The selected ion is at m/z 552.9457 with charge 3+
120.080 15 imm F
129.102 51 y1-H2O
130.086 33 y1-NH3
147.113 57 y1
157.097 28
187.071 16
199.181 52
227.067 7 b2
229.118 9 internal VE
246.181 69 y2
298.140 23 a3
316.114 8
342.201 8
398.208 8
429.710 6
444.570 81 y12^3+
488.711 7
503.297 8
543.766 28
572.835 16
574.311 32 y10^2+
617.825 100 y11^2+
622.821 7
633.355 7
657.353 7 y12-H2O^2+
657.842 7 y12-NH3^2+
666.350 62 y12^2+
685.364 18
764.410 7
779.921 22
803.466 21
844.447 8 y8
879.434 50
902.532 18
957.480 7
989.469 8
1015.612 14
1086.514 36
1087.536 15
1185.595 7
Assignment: (-17.03)-QDVPSFRPGDTVEVK (confidence 0.99)
Molecular formula: C73H113N19O25; Calculated mass: 1655.8155 Da; Precursor mass error: -0.1 ppm; Explained intensity: 57%; Cleavages seen: 7 of 14; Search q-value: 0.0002; From protein: Large ribosomal subunit protein bL19 (rplS, P0A7K8); Residues: 15-29; Taxon: Escherichia coli
Likely also present: VGEEVEIVGIKETQK (3+), giving 157.10 [b2] | 633.36 [y5] | 803.47 [y7] | 902.53 [y8] | 1015.61 [y9]

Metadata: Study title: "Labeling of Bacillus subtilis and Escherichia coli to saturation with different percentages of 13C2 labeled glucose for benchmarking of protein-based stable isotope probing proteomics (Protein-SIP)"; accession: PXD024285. Organisms in this study: Escherichia coli and Bacillus subtilis subsp. subtilis 6051-HGW. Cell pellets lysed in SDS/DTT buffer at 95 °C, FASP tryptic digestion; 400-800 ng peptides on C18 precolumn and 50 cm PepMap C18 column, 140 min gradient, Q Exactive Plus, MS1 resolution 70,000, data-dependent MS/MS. The sample: strain: K12; material: cells; medium: M9 minimal medium with glucose; treatment: glucose-2-13C labeling; dose: 0% 13C2 glucose (natural abundance). Protease: trypsin. The peptide ions were fragmented by HCD; the mass spectrometer was Q Exactive Plus.